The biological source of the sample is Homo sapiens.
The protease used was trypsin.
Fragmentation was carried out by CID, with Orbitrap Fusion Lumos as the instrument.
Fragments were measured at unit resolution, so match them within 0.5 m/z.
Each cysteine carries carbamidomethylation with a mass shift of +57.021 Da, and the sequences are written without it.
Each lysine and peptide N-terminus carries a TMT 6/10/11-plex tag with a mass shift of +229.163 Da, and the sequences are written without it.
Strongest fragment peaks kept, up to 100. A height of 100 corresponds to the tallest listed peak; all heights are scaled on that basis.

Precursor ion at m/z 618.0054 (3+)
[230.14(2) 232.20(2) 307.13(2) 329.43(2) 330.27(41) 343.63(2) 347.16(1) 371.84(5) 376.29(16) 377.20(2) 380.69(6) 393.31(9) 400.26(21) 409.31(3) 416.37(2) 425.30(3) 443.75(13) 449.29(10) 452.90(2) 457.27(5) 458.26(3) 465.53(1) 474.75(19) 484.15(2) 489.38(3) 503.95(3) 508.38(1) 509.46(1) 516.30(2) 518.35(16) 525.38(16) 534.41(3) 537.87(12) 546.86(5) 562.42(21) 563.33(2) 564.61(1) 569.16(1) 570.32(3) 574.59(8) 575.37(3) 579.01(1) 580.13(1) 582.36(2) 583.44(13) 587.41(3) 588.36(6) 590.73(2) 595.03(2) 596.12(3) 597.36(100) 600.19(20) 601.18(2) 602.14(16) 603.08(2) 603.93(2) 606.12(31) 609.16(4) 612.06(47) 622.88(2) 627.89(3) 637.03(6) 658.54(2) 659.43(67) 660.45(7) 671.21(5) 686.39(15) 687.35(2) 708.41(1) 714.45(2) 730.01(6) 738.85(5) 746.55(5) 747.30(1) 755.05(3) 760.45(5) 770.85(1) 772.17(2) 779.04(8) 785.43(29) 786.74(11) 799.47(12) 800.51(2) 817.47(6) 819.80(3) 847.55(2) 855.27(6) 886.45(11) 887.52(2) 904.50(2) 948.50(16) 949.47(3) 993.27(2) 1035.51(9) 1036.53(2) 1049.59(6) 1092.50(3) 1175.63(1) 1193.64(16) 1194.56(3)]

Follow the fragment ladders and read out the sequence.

Converting the precursor at m/z 618.0054 (3+) to neutral mass gives 1850.994 Da.

y series, read from the C-terminus, beginning at water plus a proton (19.018):
y1 376.29: +357.27 = K(+229.16)
y2 562.42: +186.13 = W
y3 659.43: +97.01 = P
y4 760.45: +101.02 = T
y5 817.47: +57.02 = G
y6 904.50: +87.03 = S
Whole peptide (MH+) minus the last y ion: 947.50 = residues not identified by this step

Reading from the N-terminal end, the b series starts at a proton (1.007):
b? 416.37: +415.36 = a mass that would fit W, or A + D, or E + G, or S + V, after taking off the terminal +229.16
b? 587.41: +171.04 = a mass that would fit G + N
b? 686.39: +98.98 = V
b? 785.43: +99.04 = V
b? 948.50: +163.07 = Y
b? 1035.51: +87.01 = S
b? 1092.50: +56.99 = G
b? 1193.64: +101.14 = T
Between the last b ion and the whole peptide (MH+ - H2O): 640.35 = residues not identified by this step

Combined: [gap 415.36][gap 171.04]VVYSGTPWK. These steps give only the mass of each gap.

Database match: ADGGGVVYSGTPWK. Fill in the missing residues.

415.36: (tmt)-AD, 415.227 by calculation
171.04: GGG, 171.064 by calculation
Peptide mass: 1850.993 Da (calculated).

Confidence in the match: very strong
Annotation:
y3^2 330.27
y1 376.29
y1 M+1 377.20
b7^2 393.31
y5^2 409.31
b2 416.37
y6^2 452.90
b8^2 474.75
b9^2 518.35
y7-18^2 525.38
y7^2 534.41
b10-18^2 537.87
b10^2 546.86
y2 562.42
y2 M+1 563.33
b5 587.41
b11-18^2 588.36
b11^2 597.36
precursor-18^3 612.06
y3 659.43
y3 M+1 660.45
b6 686.39
b6 M+1 687.35
b13^2 738.85
y4 760.45
b7 785.43
y5-18 799.47
y5-18 M+1 800.51
y5 817.47
y6-18 886.45
y6-18 M+1 887.52
y6 904.50
b8 948.50
b8 M+1 949.47
b9 1035.51
b9 M+1 1036.53
y7-18 1049.59
b10 1092.50
b11 1193.64
b11 M+1 1194.56